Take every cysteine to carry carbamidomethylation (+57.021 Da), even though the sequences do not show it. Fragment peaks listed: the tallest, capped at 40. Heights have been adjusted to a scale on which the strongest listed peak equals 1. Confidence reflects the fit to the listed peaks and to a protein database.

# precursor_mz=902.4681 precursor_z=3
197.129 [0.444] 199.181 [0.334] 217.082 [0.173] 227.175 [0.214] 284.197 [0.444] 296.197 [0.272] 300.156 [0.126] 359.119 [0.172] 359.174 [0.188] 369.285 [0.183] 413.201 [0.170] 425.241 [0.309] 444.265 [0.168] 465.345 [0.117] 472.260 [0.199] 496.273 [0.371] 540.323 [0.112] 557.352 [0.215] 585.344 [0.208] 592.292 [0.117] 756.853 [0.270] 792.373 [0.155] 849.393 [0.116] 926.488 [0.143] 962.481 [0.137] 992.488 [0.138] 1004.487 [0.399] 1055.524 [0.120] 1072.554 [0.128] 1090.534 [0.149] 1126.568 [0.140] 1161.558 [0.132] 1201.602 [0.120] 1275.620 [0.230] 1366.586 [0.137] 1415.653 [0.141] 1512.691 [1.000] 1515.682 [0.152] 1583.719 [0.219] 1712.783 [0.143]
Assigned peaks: 926.488 (y(8)) | 1055.524 (y(9)) | 1126.568 (y(10)) | 1415.653 (y(12)) | 1512.691 (y(13)) | 756.853 (y(13)^2) | 1583.719 (y(14)) | 792.373 (y(14)^2) | 1712.783 (y(15)) | 1004.487 (y(18)^2) | 227.175 (b(2)) | 284.197 (b(3)) | 585.344 (b(6)) | 199.181 (a(2)) | 557.352 (a(6)) | 197.129 (int. PV) | 296.197 (int. PVV) | 300.156 (int. VEA) | 359.174 (int. GLMG) | 425.241 (int. PVVE) | 496.273 (int. PVVEA)
Peptide call: LLGLMGIPVVEAPCEAEAQCAHLVK, 90%
Monoisotopic mass: 2704.3751 Da
Error: +2.7 ppm
Share of listed intensity explained: 67%
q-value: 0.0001
Precursor neutral mass: 2704.382 Da

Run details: Apparently 1 µg total protein injected on a Q Exactive with a 12 cm column at room temperature; acetic acid may have been used in extraction. The protease here was trypsin. Fragmentation was done with HCD.